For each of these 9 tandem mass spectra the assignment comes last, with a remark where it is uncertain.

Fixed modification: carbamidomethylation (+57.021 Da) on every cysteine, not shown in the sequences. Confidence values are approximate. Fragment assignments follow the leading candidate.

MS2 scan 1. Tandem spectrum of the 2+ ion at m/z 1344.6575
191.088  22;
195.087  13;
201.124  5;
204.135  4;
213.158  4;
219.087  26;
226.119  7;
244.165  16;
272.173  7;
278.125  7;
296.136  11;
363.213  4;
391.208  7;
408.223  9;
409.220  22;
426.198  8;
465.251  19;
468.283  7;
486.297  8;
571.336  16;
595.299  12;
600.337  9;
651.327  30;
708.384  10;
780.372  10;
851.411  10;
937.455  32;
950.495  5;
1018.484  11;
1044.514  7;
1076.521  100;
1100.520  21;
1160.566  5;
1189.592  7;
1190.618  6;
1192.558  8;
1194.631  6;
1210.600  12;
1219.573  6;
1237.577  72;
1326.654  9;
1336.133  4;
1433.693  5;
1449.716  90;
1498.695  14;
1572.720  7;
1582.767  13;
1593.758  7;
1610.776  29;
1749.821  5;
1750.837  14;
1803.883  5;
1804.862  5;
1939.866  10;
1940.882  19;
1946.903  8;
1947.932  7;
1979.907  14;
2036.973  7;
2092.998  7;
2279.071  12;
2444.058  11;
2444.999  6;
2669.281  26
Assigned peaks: 1076.521 = y10, 1449.716 = y13, 1237.577 = b10, 937.455 = b8, 651.327 = y6, 1610.776 = b13, 409.220 = b4, 1100.520 = b9, 465.251 = y5, 1750.837 = y15 iso1, 195.087 = b2, 595.299 = b5, 2279.071 = b19, 1018.484 = b17²⁺, 296.136 = b3, 708.384 = b6, 780.372 = y7, 851.411 = y8, 408.223 = y4, 426.198 = int. PQAE, 391.208 = b4-H2O, 1189.592 = y11, 1593.758 = b13-NH3, 226.119 = int. PQ, 278.125 = b3-H2O, 1219.573 = b10-H2O, 1749.821 = y15, 204.135 = y2
Candidate: HGTIWINDYHPYLPQAEWGGFGK with an M+2 precursor (99%)
Monoisotopic mass: 2685.2765 Da; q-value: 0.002; Stretches of unproven order: H1-G2, N7-D8, P11-Y12, P14-Q15, G20-F21, G22-K23

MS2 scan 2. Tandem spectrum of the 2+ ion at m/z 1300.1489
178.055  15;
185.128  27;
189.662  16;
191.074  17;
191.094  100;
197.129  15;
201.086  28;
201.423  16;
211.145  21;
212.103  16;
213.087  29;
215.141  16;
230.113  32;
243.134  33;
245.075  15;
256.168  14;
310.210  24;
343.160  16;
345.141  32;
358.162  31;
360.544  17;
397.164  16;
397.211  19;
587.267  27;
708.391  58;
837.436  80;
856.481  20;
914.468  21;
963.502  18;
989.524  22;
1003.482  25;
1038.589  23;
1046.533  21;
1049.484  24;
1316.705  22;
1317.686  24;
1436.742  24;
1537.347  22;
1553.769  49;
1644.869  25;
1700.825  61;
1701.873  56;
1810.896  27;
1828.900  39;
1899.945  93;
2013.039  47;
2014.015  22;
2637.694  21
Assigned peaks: 1899.945 = y16, 837.436 = y7, 1700.825 = y14, 708.391 = y6, 1553.769 = y13, 2013.039 = y17, 1828.900 = y15, 243.134 = int. EL, 230.113 = b2, 345.141 = b3, 358.162 = int. DEL, 213.087 = b2-NH3, 185.128 = int. LA, 1810.896 = y15-H2O, 587.267 = b5, 1046.533 = b9, 215.141 = int. TL, 212.103 = b2-H2O, 197.129 = int. TL-H2O, 245.075 = int. DE
Candidate: TQDELLAQFEEMTLIELSDFVK (90%)
Monoisotopic mass: 2598.2775 Da; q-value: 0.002; Stretches of unproven order: T1-Q2, E4-L5, E10-I15, L17-K22

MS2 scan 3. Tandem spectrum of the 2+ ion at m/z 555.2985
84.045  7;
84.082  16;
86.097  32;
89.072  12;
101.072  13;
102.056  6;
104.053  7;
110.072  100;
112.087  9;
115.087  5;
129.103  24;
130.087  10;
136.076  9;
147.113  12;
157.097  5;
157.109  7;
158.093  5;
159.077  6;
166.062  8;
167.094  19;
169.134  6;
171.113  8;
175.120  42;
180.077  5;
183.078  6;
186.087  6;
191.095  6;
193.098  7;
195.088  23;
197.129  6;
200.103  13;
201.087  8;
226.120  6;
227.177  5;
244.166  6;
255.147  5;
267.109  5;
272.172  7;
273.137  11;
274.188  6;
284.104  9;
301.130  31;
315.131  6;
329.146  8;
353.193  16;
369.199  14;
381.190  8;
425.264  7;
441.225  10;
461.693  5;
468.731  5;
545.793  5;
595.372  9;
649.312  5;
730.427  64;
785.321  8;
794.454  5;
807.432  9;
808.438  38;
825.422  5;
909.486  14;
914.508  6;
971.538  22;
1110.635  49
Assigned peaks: 110.072 = H immonium, 175.120 = y1, 86.097 = L/I immonium, 909.486 = y8, 200.103 = b2, 101.072 = Q immonium, 595.372 = y5, 112.087 = R-NH3 immonium, 157.109 = y1-H2O, 84.045 = Q-NH3 immonium, 425.264 = y3, 315.131 = b3, 183.078 = b2-NH3, 794.454 = y7, 545.793 = precursor-H2O²⁺, 158.093 = y1-NH3
Candidate: AQDAQGLLHR with an M+1 precursor (98%)
Monoisotopic mass: 1107.5785 Da; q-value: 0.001; Stretches of unproven order: A1-Q2, A4-Q5, G6-L7, L8-H9

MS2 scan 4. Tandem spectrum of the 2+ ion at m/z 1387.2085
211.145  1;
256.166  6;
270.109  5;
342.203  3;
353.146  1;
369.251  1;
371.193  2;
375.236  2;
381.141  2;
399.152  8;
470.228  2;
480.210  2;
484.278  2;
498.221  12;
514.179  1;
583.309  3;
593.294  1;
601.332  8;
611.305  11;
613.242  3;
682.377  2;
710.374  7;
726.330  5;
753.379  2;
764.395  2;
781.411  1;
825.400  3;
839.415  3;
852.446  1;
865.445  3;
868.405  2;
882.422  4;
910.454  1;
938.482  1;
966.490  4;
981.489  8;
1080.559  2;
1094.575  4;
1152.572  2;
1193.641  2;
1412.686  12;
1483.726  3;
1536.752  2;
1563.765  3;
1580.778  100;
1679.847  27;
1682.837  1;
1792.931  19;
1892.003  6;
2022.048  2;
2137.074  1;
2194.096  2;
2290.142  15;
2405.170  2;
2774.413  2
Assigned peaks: 1580.778 = y13, 1679.847 = y14, 1792.931 = y15, 2290.142 = y20, 1412.686 = y11, 498.221 = int. PGDEV, 611.305 = int. PGDEVI, 399.152 = int. PGDE, 981.489 = b10, 601.332 = y5, 1892.003 = y16, 256.166 = b3, 270.109 = int. DPG, 966.490 = y8, 882.422 = b9, 1094.575 = b11, 342.203 = int. ILD, 865.445 = y7, 1483.726 = y12, 1563.765 = y13-NH3, 484.278 = b5, 753.379 = b8, 1152.572 = y9, 764.395 = y6, 1193.641 = b12, 2405.170 = y21, 375.236 = y3, 369.251 = b4
Candidate: AAILDPGDEVIVPAPYWTTYPESIR (99%)
Monoisotopic mass: 2772.4010 Da; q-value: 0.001; Stretches of unproven order: A1-I3, P6-D8, P15-Y16, P21-E22, S23-R25

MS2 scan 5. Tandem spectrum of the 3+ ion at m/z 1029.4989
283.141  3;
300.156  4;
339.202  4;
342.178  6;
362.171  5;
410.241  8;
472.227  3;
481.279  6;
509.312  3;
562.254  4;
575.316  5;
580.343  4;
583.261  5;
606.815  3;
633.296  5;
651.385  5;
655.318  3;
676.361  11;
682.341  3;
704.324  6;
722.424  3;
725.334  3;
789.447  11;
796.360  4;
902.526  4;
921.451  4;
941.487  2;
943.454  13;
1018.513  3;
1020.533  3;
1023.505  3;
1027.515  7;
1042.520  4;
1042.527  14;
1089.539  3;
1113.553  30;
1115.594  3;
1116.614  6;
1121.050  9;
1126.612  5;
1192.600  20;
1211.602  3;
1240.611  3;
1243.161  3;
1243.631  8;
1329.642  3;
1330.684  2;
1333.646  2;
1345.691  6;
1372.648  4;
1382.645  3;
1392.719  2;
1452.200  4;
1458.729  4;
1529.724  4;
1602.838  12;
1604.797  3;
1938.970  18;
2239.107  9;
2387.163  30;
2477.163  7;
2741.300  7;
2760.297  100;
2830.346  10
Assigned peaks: 2387.163 = y23, 1192.600 = y12, 1938.970 = y20, 1243.631 = y24²⁺, 1027.515 = y21²⁺, 583.261 = b6-H2O, 1529.724 = y15, 300.156 = b3, 1329.642 = y13, 1018.513 = y21-H2O²⁺, 1023.505 = precursor-H2O³⁺, 682.341 = b7-H2O, 941.487 = y19²⁺
Candidate: IADAETVFWN(+0.98)GPVGVAEHPDYAGGTTAIAR (90%)
Monoisotopic mass: 3085.4781 Da; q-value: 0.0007; Stretches of unproven order: I1-D3, A4-T6, F8-W9, P12-V15, A16-E17, P19-R30

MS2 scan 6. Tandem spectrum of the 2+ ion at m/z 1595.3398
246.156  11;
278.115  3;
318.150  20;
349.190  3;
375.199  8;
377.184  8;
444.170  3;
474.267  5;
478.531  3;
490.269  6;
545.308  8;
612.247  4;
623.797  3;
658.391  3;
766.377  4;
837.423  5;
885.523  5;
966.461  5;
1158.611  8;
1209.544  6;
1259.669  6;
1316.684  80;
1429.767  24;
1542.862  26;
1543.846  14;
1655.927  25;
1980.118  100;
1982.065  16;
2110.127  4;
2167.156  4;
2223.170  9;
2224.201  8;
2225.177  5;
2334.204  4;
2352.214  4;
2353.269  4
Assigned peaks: 1980.118 = y19, 1316.684 = y13, 1542.862 = y15, 1655.927 = y16, 1429.767 = y14, 246.156 = y2, 2223.170 = y22, 1158.611 = y11, 377.184 = b4, 375.199 = y3, 545.308 = y5, 1209.544 = b12, 1259.669 = y12, 490.269 = b5, 837.423 = b8, 966.461 = b9, 885.523 = y8, 474.267 = y4, 766.377 = b7, 2352.214 = y23, 2334.204 = y23-H2O, 658.391 = y6, 278.115 = b3, 349.190 = a4
Candidate: GGYVLFEAEGGEPQVILIGTGSEVQLAVEAR with an M+1 precursor (90%)
Monoisotopic mass: 3187.6401 Da; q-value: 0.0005; Stretches of unproven order: G1-Y3, F6-E7, G10-E12, P13-V15, G21-E23, V24-Q25, A30-R31

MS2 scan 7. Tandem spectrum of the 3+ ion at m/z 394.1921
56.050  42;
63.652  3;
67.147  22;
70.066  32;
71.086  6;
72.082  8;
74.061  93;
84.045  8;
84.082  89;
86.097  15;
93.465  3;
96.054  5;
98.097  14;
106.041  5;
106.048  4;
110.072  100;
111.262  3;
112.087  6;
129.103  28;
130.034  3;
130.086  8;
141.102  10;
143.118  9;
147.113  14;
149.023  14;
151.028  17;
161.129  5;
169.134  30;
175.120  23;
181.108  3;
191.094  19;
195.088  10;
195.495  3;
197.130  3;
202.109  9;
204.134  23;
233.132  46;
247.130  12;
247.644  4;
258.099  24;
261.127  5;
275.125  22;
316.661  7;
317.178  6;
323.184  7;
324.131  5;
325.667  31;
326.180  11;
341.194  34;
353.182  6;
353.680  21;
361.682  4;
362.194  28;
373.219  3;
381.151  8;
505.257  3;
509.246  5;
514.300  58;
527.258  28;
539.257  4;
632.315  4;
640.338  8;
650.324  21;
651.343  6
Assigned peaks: -
Candidate: none found

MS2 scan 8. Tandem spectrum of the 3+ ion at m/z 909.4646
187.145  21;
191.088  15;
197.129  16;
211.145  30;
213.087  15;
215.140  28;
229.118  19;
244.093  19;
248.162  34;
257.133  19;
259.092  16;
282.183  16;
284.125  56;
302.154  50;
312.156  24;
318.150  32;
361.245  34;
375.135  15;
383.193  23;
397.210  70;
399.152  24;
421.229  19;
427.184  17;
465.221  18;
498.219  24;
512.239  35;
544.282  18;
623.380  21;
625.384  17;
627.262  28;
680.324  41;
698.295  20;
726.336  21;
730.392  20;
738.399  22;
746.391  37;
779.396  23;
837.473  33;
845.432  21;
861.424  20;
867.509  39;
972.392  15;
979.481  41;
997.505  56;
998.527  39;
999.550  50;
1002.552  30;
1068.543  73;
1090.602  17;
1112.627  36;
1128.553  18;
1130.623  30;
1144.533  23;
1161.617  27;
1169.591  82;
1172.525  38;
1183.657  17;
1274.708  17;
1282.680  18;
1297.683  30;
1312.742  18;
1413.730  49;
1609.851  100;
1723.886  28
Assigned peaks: 1169.591 = y10, 1068.543 = y9, 397.210 = int. PAID, 284.125 = int. DPA, 997.505 = y8, 979.481 = y8-H2O, 746.391 = b7, 512.239 = int. PADVE, 248.162 = y2, 361.245 = y3, 837.473 = y7, 318.150 = b3, 399.152 = int. DPAD, 383.193 = int. PADV, 1144.533 = b11, 738.399 = y6, 623.380 = y5, 861.424 = b8, 1282.680 = y11, 465.221 = b4, 282.183 = int. PAI, 375.135 = int. CVD
Candidate: VAM(+15.99)FPAIDPADVEALTACVDYVITK with an M+1 precursor (90%)
Monoisotopic mass: 2724.3390 Da; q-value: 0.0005; Stretches of unproven order: V1-M3, P5-I7, P9-D11, V12-A14, Y21-V22, T24-K25

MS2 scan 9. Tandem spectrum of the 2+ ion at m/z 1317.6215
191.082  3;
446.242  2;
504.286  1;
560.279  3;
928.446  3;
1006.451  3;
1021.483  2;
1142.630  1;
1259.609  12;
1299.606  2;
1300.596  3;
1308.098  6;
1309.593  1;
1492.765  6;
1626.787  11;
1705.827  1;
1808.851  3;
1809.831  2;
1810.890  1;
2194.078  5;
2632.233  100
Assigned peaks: 2632.233 = precursor, 1626.787 = y17, 1308.098 = precursor-NH3²⁺, 2194.078 = y22, 928.446 = y10, 1006.451 = b9, 560.279 = y6
Candidate: DHGEPLLEDTRPGSAEPAAEPSGGSR with an M+2 precursor (60%)

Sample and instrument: Sample organism: Streptomyces rimosus subsp. rimosus. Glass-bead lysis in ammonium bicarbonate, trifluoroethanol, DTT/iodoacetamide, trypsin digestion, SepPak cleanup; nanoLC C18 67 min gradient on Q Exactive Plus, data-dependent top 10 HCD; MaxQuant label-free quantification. Peptides were produced with trypsin as the protease. Peaks come from MaxQuant's processed lists, in which most multiply charged fragments are given as 1+.